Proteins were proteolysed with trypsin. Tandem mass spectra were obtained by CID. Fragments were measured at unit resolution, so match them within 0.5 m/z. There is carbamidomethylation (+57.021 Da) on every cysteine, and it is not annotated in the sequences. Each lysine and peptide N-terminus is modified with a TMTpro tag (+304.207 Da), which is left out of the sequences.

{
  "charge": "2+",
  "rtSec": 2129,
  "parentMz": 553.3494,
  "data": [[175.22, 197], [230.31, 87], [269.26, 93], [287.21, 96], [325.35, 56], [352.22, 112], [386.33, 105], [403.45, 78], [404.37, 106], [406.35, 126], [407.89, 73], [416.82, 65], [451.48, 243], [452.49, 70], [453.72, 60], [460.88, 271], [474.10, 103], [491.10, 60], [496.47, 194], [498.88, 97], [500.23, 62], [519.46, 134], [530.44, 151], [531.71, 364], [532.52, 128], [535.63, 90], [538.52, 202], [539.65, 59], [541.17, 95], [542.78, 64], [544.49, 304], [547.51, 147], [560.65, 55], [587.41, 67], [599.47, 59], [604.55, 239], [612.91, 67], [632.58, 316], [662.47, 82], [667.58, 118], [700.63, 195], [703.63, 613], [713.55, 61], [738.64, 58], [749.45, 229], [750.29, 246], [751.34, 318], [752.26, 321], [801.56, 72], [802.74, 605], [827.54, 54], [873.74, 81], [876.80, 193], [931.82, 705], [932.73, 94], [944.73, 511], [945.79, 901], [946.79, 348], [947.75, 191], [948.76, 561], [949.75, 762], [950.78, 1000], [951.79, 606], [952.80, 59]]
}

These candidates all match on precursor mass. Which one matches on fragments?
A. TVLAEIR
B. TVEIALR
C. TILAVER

The answer is C. Number of matched b and y ions: 5 for A, 4 for B and 11 for C.

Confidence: 99%
Peak identities: y(1) (175.22), y(2)-17 (287.21), y(3)-17 (386.33), y(3) (403.45), b(1) (406.35), b(2) (519.46), precursor-18(2+) (544.49), y(5) (587.41), a(3) (604.55), b(3) (632.58), y(6) (700.63), b(4) (703.63), b(5) (802.74), b(6) (931.82), b(6) iso1 (932.73)